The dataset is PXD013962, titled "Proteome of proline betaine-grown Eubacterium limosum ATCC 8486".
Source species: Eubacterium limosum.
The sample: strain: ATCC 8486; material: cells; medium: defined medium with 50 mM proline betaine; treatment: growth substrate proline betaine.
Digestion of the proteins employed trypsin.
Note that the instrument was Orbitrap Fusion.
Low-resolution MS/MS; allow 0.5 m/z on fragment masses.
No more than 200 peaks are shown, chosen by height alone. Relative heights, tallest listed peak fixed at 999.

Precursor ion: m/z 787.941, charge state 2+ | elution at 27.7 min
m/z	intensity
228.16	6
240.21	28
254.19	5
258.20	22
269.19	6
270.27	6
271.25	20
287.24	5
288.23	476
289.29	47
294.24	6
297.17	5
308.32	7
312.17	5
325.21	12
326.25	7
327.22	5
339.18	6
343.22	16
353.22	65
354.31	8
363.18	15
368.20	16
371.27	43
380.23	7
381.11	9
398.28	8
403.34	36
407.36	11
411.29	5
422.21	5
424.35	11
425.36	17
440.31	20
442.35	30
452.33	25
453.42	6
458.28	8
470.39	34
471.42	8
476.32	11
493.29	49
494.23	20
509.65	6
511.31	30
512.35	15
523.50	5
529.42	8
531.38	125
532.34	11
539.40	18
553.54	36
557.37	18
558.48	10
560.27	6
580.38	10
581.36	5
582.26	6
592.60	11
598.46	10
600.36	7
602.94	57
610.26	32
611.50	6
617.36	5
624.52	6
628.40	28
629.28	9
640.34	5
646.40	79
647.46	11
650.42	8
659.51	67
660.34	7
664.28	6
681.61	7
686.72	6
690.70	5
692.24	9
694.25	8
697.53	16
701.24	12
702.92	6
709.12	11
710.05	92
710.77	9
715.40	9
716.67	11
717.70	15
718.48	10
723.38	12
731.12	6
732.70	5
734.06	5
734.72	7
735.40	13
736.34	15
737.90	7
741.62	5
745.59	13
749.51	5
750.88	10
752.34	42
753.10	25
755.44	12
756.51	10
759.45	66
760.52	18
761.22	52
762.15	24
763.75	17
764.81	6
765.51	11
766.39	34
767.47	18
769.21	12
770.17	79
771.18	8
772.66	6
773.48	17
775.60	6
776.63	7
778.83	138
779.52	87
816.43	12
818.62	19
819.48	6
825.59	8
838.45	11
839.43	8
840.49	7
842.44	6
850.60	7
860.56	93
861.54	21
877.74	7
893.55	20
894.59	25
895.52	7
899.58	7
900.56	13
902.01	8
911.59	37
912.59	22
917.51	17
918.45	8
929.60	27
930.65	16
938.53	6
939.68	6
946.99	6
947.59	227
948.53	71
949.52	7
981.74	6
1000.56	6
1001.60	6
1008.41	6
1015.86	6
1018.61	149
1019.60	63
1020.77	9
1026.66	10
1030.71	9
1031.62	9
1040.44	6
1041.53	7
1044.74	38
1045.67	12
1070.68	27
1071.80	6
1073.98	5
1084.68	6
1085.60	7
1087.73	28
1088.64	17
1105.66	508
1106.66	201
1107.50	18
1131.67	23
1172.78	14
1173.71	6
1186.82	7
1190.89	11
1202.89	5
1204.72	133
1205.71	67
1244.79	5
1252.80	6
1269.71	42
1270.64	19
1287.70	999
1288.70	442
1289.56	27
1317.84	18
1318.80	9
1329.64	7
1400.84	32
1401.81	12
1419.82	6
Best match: GVTLVSASTLDKDLR 0.99
Mods: none; Calculated mass: 1573.8675 Da; Share of listed intensity explained: 70%; Bond coverage: 12 of 14; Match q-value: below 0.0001; Protein match: Large ribosomal subunit protein uL18 (rplR, A0AAC9W207); Protein positions: 50-64; Organism: Eubacterium limosum; Measured neutral mass: 1573.867 Da
Peak assignments:
288.23 → y2
403.34 → y3
531.38 → y4
646.40 → y5
759.45 → y6
860.56 → y7
947.59 → y8
1018.61 → y9
1105.66 → y10
553.54 → y10(2+)
1204.72 → y11
602.94 → y11(2+)
659.51 → y12(2+)
710.05 → y13(2+)
258.20 → b3
371.27 → b4
470.39 → b5
1044.74 → b11
1287.70 → b13
271.25 → y2-17
1087.73 → y10-18
240.21 → b3-18
353.22 → b4-18
452.33 → b5-18
911.59 → b10-18
1269.71 → b13-18
442.35 → a5
778.83 → prec-18(2+)
354.31 → b4-18+i
453.42 → b5-18+i
471.42 → b5+i
532.34 → y4+i
647.46 → y5+i
760.52 → y6+i
861.54 → y7+i
948.53 → y8+i
1019.60 → y9+i
1045.67 → b11+i
1088.64 → y10-18+i
1106.66 → y10+i
1205.71 → y11+i
1270.64 → b13-18+i
1288.70 → b13+i